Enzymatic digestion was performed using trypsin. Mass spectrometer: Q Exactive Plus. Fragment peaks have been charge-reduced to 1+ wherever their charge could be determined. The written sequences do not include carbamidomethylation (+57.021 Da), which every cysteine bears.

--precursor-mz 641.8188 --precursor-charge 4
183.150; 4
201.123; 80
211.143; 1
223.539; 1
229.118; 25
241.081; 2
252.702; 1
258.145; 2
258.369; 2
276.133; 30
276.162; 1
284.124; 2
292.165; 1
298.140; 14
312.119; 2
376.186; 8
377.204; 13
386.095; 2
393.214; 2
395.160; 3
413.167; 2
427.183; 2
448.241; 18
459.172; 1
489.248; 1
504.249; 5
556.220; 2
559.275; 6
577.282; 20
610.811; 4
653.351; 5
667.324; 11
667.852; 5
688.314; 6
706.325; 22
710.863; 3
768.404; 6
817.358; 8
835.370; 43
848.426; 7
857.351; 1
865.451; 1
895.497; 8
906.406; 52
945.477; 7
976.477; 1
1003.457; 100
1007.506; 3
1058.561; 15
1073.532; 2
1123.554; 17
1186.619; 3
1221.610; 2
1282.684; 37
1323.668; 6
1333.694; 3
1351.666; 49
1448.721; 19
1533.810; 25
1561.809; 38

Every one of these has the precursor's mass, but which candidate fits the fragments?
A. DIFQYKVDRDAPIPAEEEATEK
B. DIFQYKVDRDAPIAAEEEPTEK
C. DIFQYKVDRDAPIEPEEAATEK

A, i.e. DIFQYKVDRDAPIPAEEEATEK. Match counts for b and y ions: 14 for A, 8 for B and 9 for C.

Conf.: 0.99
Identified fragments: int(PI-CO) 183.150; a2 201.123; int(PI) 211.143; b2 229.118; y2-H2O 258.145; int(FQ) 276.133; int(DAP) 284.124; int(YK) 292.165; int(PAE) 298.140; b3 376.186; y3 377.204; int(PAEE) 427.183; y4 448.241; int(AEEE) 459.172; b4 504.249; y5-H2O 559.275; y5 577.282; b11-H2O 2+ 667.324; y6-H2O 688.314; y6 706.325; y7-H2O 817.358; y7 835.370; b15 2+ 865.451; y8 906.406; y9 1003.457; a11 1323.668; b11 1351.666; b12 1448.721; a13 1533.810; b13 1561.809